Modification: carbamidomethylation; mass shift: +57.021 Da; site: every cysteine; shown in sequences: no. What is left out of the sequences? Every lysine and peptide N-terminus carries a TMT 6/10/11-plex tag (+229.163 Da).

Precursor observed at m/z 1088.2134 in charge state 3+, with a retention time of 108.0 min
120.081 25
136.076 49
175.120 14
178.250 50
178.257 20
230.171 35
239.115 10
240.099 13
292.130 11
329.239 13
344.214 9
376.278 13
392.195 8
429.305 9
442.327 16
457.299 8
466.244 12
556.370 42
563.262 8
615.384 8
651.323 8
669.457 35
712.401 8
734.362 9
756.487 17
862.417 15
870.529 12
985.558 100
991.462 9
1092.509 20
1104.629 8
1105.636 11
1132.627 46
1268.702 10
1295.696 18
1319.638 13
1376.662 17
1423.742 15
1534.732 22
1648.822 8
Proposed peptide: VLNLSNDFYQQIGTGNLTEQM(ox)ANQYR - near certain
Monoisotopic mass: 3261.5927 Da; Cleavages seen: 13 of 25; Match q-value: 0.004; Taxon: Desulfitobacterium hafniense; Precursor neutral mass: 3261.618 Da
Assignments: 175.120 is y1, 466.244 is y3, 651.323 is y5, 329.239 is b1, 442.327 is b2, 556.370 is b3, 669.457 is b4, 756.487 is b5, 870.529 is b6, 985.558 is b7, 1132.627 is b8, 1295.696 is b9, 1423.742 is b10, 563.262 is y4-NH3, 734.362 is y6-CH4SO, 862.417 is y7-CH4SO, 991.462 is y8-CH4SO, 1092.509 is y9-CH4SO, 1319.638 is y11-CH4SO, 1376.662 is y12-CH4SO, 1534.732 is y14-CH4SO, 1104.629 is a8, 292.130 is int(YQ), 120.081 is imm. F, 136.076 is imm. Y, 230.171 is tag ion, 1105.636 is a8 13C

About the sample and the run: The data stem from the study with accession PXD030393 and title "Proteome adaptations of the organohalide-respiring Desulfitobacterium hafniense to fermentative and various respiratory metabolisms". Origin (species): Desulfitobacterium hafniense DCB-2. Recorded for this sample: strain: DCB-2; material: cells; extract: OFF-Gel peptide fraction; fraction: 02. The digest was prepared with trypsin. Run on Orbitrap Fusion Lumos, fragmented with HCD.